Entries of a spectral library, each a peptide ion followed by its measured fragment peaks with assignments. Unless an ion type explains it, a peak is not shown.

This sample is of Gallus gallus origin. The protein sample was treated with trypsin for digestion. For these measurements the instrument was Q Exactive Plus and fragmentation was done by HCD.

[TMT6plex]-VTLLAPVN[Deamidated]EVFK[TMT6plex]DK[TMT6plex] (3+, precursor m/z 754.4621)
mz = 120.08 int = 22 label = imm(F),
mz = 230.17 int = 100 label = cleaved tag,
mz = 301.24 int = 15 label = a1,
mz = 329.24 int = 27 label = b1,
mz = 376.27 int = 67 label = y1,
mz = 430.28 int = 18 label = b2,
mz = 498.32 int = 15 label = y4²⁺,
mz = 543.37 int = 26 label = b3,
mz = 547.85 int = 12 label = y5²⁺,
mz = 612.37 int = 57 label = y6²⁺,
mz = 656.45 int = 35 label = b4,
mz = 669.89 int = 27 label = y7²⁺,
mz = 727.48 int = 47 label = b5,
mz = 748.45 int = 11 label = p-H2O³⁺,
mz = 767.94 int = 19 label = y9²⁺,
mz = 803.46 int = 13 label = y10²⁺,
mz = 1038.64 int = 12 label = b8
Confidence: 0.99

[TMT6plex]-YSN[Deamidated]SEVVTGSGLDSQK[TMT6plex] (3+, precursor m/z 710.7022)
mz = 143.12 int = 7 label = internal GL-CO,
mz = 159.08 int = 8 label = internal TG,
mz = 171.11 int = 9 label = internal GL,
mz = 183.11 int = 6 label = internal VT-H2O,
mz = 201.12 int = 9 label = internal VT,
mz = 230.17 int = 44 label = cleaved tag,
mz = 376.27 int = 57 label = y1,
mz = 393.23 int = 10 label = b1,
mz = 480.26 int = 6 label = b2,
mz = 487.31 int = 7 label = y2-NH3,
mz = 504.33 int = 23 label = y2,
mz = 591.36 int = 58 label = y3,
mz = 595.29 int = 49 label = b3,
mz = 682.32 int = 12 label = b4,
mz = 688.37 int = 11 label = y4-H2O,
mz = 689.36 int = 7 label = y4-NH3,
mz = 706.39 int = 69 label = y4,
mz = 783.37 int = 10 label = a5,
mz = 811.36 int = 100 label = b5,
mz = 819.47 int = 12 label = y5,
mz = 876.50 int = 19 label = y6,
mz = 882.44 int = 14 label = a6,
mz = 910.43 int = 87 label = b6,
mz = 963.53 int = 10 label = y7,
mz = 1009.50 int = 34 label = b7,
mz = 1020.55 int = 17 label = y8,
mz = 1121.60 int = 14 label = y9
Confidence: 0.99

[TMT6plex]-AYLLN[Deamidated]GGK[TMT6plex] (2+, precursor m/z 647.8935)
mz = 136.08 int = 7 label = imm(Y),
mz = 230.17 int = 100 label = cleaved tag,
mz = 273.21 int = 15 label = a1,
mz = 301.21 int = 35 label = b1,
mz = 376.28 int = 26 label = y1,
mz = 416.26 int = 7 label = y6²⁺,
mz = 433.30 int = 8 label = y2,
mz = 436.27 int = 7 label = a2,
mz = 464.27 int = 38 label = b2,
mz = 490.32 int = 80 label = y3,
mz = 549.36 int = 7 label = a3,
mz = 559.34 int = 5 label = b3-H2O,
mz = 577.35 int = 39 label = b3,
mz = 588.32 int = 5 label = y4-NH3,
mz = 605.35 int = 49 label = y4,
mz = 638.88 int = 6 label = p-H2O²⁺,
mz = 690.44 int = 19 label = b4,
mz = 718.43 int = 21 label = y5,
mz = 787.46 int = 5 label = b5-H2O,
mz = 805.46 int = 42 label = b5,
mz = 831.51 int = 11 label = y6,
mz = 919.50 int = 4 label = b7,
mz = 994.58 int = 11 label = y7
Confidence: 0.99

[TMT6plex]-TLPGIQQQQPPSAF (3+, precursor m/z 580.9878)
mz = 101.07 int = 22 label = imm(Q),
mz = 120.08 int = 100 label = imm(F),
mz = 166.09 int = 52 label = y1,
mz = 167.08 int = 8 label = internal PS-H2O,
mz = 185.09 int = 5 label = internal PS,
mz = 195.11 int = 10 label = internal PP,
mz = 230.17 int = 45 label = cleaved tag,
mz = 237.12 int = 12 label = y2,
mz = 257.12 int = 12 label = internal QQ,
mz = 264.13 int = 20 label = internal PPS-H2O,
mz = 282.14 int = 25 label = internal PPS,
mz = 331.22 int = 16 label = b1,
mz = 353.18 int = 8 label = internal PPSA,
mz = 396.22 int = 4 label = internal PGIQ,
mz = 416.31 int = 9 label = a2,
mz = 421.21 int = 7 label = y4,
mz = 444.30 int = 47 label = b2,
mz = 518.26 int = 38 label = y5,
mz = 598.37 int = 73 label = b4,
mz = 683.46 int = 23 label = a5,
mz = 711.46 int = 42 label = b5,
mz = 839.51 int = 18 label = b6
Confidence: 0.99

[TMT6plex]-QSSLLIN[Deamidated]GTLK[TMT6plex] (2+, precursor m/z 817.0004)
mz = 230.17 int = 68 label = cleaved tag,
mz = 330.23 int = 11 label = a1,
mz = 358.23 int = 30 label = b1,
mz = 376.28 int = 35 label = y1,
mz = 417.27 int = 8 label = a2,
mz = 445.26 int = 15 label = b2,
mz = 489.36 int = 10 label = y2,
mz = 504.30 int = 3 label = a3,
mz = 532.29 int = 28 label = b3,
mz = 590.41 int = 8 label = y3,
mz = 617.38 int = 11 label = a4,
mz = 627.37 int = 3 label = b4-H2O,
mz = 645.37 int = 31 label = b4,
mz = 647.43 int = 100 label = y4,
mz = 758.46 int = 55 label = b5,
mz = 762.45 int = 66 label = y5,
mz = 808.00 int = 15 label = p-H2O²⁺,
mz = 871.54 int = 37 label = b6,
mz = 875.54 int = 19 label = y6,
mz = 986.57 int = 55 label = b7,
mz = 988.62 int = 13 label = y7,
mz = 1101.70 int = 4 label = y8,
mz = 1144.64 int = 6 label = b9,
mz = 1188.74 int = 6 label = y9,
mz = 1257.73 int = 4 label = b10,
mz = 1275.75 int = 13 label = y10
Confidence: 0.99